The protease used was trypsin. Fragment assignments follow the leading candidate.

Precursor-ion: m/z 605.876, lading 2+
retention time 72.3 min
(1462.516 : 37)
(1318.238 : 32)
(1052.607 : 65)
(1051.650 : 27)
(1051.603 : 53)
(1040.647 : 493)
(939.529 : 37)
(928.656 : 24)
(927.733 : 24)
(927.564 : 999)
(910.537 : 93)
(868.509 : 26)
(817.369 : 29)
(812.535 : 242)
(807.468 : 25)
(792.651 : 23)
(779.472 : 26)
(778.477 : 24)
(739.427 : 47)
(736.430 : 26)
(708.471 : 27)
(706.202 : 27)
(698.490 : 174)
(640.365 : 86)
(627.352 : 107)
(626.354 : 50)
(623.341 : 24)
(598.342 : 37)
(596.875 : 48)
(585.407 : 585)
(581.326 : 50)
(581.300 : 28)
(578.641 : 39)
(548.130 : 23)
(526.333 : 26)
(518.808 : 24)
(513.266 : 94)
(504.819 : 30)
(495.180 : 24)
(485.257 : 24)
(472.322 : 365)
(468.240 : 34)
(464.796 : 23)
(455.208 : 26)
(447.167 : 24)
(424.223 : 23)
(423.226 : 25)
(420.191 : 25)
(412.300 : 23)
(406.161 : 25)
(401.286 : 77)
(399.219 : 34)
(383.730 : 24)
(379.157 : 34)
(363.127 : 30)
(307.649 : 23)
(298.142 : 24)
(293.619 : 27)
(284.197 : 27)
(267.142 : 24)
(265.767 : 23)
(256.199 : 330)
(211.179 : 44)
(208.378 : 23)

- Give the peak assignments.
  256.199  a2
284.197  b2
399.219  b3
401.286  y3
472.322  y4
513.266  b4
585.407  y5
596.875  p-18^2
626.354  b5
698.490  y6
739.427  b6
812.535  y7
910.537  y8-17
927.564  y8
1040.647  y9

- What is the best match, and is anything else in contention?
  [+57.0215]-LLDNLLALIR, 0.85 / another sequence or form, 0.15

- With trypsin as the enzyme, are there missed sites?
  None present.

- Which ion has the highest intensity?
  m/z 927.564: y8, the last 8 residues (DNLLALIR), charge 1+.